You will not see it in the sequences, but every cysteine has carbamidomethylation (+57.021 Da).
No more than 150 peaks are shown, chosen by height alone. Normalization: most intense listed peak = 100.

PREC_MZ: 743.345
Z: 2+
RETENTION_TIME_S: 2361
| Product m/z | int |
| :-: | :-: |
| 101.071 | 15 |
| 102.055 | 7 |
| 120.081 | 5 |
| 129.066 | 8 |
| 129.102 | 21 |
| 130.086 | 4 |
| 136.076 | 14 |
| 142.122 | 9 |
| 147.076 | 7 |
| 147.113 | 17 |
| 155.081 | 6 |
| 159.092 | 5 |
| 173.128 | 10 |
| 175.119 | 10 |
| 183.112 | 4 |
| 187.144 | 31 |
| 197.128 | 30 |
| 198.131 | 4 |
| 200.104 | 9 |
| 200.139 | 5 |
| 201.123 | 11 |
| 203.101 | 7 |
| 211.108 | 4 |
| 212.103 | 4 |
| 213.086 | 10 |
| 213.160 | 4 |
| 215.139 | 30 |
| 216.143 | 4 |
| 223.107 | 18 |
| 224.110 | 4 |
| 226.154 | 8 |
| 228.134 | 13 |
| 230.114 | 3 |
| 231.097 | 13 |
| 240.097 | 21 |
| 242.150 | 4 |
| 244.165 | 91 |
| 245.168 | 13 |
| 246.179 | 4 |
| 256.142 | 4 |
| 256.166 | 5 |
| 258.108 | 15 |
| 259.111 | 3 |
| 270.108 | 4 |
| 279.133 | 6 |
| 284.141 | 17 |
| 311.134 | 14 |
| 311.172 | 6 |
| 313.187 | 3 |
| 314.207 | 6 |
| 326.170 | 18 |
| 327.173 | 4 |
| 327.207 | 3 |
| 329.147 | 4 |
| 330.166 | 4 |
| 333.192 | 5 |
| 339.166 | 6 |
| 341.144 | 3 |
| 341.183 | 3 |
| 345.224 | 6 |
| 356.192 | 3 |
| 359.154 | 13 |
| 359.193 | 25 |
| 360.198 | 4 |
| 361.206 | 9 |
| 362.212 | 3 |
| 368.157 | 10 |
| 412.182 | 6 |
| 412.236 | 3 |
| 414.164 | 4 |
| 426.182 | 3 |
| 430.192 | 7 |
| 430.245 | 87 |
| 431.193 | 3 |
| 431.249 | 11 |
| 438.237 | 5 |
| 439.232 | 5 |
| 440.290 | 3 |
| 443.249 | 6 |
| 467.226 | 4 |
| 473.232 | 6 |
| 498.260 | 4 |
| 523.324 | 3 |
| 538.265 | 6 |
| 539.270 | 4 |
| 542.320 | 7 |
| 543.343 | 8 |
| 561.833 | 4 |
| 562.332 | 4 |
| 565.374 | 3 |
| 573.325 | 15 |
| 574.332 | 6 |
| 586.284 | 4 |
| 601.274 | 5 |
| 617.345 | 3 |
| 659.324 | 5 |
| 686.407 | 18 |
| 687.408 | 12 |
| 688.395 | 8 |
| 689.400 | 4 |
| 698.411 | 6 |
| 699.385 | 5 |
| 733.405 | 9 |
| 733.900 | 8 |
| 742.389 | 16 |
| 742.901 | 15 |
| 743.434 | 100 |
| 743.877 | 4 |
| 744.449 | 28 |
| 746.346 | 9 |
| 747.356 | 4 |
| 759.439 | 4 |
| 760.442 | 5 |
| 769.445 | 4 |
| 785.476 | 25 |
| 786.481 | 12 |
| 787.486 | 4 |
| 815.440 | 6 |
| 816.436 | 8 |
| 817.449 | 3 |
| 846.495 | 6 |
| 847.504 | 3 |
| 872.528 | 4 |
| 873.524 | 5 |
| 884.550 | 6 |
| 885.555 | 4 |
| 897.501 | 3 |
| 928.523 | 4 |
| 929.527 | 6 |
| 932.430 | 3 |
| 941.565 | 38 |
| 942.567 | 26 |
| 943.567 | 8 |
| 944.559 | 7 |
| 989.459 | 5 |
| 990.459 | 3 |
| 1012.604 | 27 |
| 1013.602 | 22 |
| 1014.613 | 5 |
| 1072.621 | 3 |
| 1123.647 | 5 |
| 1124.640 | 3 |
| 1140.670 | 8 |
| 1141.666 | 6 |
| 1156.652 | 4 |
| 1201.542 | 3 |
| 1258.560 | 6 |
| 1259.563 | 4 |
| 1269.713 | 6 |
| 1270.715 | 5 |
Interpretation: INGPDGWSWNPDK 0.85
PTMs: none | Elemental formula: C67H92N18O21 | Bond coverage: 9 of 12 | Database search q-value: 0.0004
Fragment ions: 129.102 y1-H2O+ | 130.086 y1-NH3+ | 147.113 y1+ | 159.092 imm. W | 200.139 a2+ | 211.108 b2-NH3+ | 228.134 b2+ | 341.183 y3-H2O+ | 359.193 y3+ | 360.198 y3+ isotope | 473.232 y4+ | 601.274 y10++ | 659.324 y5+ | 746.346 y6+ | 932.430 y7+ | 989.459 y8+ | 990.459 y8+ isotope | 1201.542 y10+ | 1258.560 y11+ | 1259.563 y11+ isotope

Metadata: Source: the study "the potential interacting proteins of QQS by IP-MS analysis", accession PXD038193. Origin (species): Arabidopsis thaliana. Sample conditions: material: anthers; time: flower stage 12-15; genotype: QQS overexpression (35S:QQS-GFP); extract: anti-GFP immunoprecipitation. Digestion enzyme: trypsin. Acquired on LTQ with HCD.